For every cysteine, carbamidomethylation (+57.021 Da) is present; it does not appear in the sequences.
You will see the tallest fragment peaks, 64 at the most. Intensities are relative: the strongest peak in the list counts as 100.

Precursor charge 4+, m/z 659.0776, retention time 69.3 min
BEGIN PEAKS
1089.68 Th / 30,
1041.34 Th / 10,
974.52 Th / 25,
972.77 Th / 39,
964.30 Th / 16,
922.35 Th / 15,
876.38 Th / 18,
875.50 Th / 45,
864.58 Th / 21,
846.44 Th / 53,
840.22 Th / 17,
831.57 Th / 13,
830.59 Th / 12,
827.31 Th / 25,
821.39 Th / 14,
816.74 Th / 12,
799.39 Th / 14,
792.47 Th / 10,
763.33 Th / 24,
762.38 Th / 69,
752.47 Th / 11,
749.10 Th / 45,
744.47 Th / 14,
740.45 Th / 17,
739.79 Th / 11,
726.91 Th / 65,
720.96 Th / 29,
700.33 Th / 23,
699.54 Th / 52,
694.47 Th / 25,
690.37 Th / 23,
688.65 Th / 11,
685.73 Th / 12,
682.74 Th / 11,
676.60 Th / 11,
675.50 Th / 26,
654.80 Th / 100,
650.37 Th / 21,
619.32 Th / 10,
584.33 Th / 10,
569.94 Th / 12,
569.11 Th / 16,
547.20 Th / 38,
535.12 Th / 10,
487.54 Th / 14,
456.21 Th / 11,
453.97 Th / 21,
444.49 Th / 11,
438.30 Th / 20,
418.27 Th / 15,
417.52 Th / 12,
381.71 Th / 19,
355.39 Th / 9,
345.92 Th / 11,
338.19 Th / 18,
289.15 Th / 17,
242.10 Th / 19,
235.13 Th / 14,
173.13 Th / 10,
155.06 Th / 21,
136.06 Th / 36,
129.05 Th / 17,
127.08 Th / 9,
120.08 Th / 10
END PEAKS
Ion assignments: 289.15: y3, 418.27: y4, 547.20: y5, 762.38: y7, 381.71: y7^2, 875.50: y8, 974.52: y9, 726.91: y13^2, 864.58: y15^2, 972.77: y17^2, 1041.34: y18^2, 1089.68: y19^2, 846.44: y23^3, 155.06: b2, 242.10: b3, 456.21: b5, 690.37: b7, 345.92: b7^2, 453.97: b9^2, 699.54: b13^2, 749.10: b14^2, 830.59: b15^2, 127.08: a2, 338.19: y6^2 or b4-NH3, 438.30: y8^2 or b5-H2O, 654.80: precursor-H2O^4, 120.08: imm F, 136.06: imm Y, 763.33: y7+i, 876.38: y8+i
Candidates, best first:
1) PGSITPHTDFQSEVYVLSKEEGGR: 0.99
Mods: none; Formula: C115H177N31O40; Calculated monoisotopic mass: 2632.2769 Da; Bond coverage: 16 of 23; Source protein: Elongation factor Tu (tuf, A0A147J9N6); Residues: 299-322; Precursor neutral mass: 2632.281 Da; Residues the ladder does not order: I4-T5, T8-D9, F10-Q11, S12-E13, S18-K19, G22-R24

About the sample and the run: The study covers Rhizobium sp. Leaf68 and Sphingomonas sp. Leaf257. Proteins were proteolysed with trypsin. Acquired on Orbitrap Fusion with HCD. Fragment m/z values are accurate only to about 0.5.